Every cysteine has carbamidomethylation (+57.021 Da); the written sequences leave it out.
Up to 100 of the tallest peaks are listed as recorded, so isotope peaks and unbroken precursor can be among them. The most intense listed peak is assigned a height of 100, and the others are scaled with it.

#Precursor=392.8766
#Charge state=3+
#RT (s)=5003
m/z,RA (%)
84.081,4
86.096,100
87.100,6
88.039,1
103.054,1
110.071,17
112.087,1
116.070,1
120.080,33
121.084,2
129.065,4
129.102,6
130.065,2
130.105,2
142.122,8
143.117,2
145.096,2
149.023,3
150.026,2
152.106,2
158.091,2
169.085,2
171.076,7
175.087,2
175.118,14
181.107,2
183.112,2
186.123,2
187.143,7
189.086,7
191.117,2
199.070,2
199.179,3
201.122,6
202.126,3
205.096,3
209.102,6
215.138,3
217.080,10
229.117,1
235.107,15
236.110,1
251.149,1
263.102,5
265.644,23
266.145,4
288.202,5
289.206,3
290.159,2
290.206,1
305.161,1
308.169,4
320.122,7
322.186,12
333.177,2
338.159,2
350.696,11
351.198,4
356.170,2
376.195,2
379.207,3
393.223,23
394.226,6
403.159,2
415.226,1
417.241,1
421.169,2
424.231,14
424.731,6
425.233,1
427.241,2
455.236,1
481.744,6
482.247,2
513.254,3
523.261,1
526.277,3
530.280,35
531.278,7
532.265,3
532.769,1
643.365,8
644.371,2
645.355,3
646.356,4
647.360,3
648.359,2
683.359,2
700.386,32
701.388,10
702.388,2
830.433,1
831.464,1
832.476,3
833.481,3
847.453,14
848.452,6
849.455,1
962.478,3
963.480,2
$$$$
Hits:
- ITDFGLHAFR 99%
Chemical formula: C55H81N15O14; Matched intensity: 78%; Cleavages seen: 8 of 9; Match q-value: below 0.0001; Protein match: Guanylate cyclase (MEDL_48996, A0A8S3TZ56); Position in protein: 671-680; Measured neutral mass: 1175.608 Da
Fragment annotation: 86.096 -> immonium L/I, 530.280 -> y4+, 120.080 -> immonium F, 700.386 -> y6+, 265.644 -> y4++, 110.071 -> immonium H, 235.107 -> internal DF-CO, 175.118 -> y1+, 424.231 -> y7++, 847.453 -> y7+, 322.186 -> y2+, 350.696 -> y6++, 701.388 -> y6+ M+1, 217.080 -> internal TD, 643.365 -> y5+, 187.143 -> a2+, 531.278 -> y4+ M+1, 320.122 -> internal DFG, 189.086 -> internal TD-CO, 87.100 -> immonium L/I M+1, 481.744 -> y8++, 424.731 -> y7++ M+1, 209.102 -> internal HA, 848.452 -> y7+ M+1, 263.102 -> internal DF, 266.145 -> y4++ M+1, 308.169 -> internal GLH, 351.198 -> y6++ M+1, 205.096 -> internal FG, 513.254 -> y4-NH3+, 379.207 -> internal GLHA, 532.265 -> y9++, 962.478 -> y8+, 215.138 -> b2+, 683.359 -> y6-NH3+, 644.371 -> y5+ M+1, 702.388 -> y6+ M+2, 421.169 -> internal TDFG, 158.091 -> y1-NH3+, 482.247 -> y8++ M+1, 199.070 -> internal TD-H2O, 121.084 -> immonium F M+1, 181.107 -> internal HA-CO, 376.195 -> y3-NH3+, 356.170 -> internal HAF, 963.480 -> y8+ M+1, 88.039 -> immonium D, 236.110 -> internal DF-CO M+1, 251.149 -> internal LH, 305.161 -> y2-NH3+, 112.087 -> immonium R-NH3, 849.455 -> y7+ M+2, 830.433 -> y7-NH3+, 455.236 -> internal FGLH, 532.769 -> y9++ M+1, 425.233 -> y7++ M+2, 523.261 -> y9-H2O++

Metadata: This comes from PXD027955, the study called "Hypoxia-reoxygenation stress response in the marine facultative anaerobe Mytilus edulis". Organism(s): Mytilus edulis. Recorded for this sample: material: digestive gland mitochondria; extract: phosphoprotein enrichment; treatment: normoxic control. The proteins were cleaved with trypsin. Measurements were performed with Q Exactive as the instrument.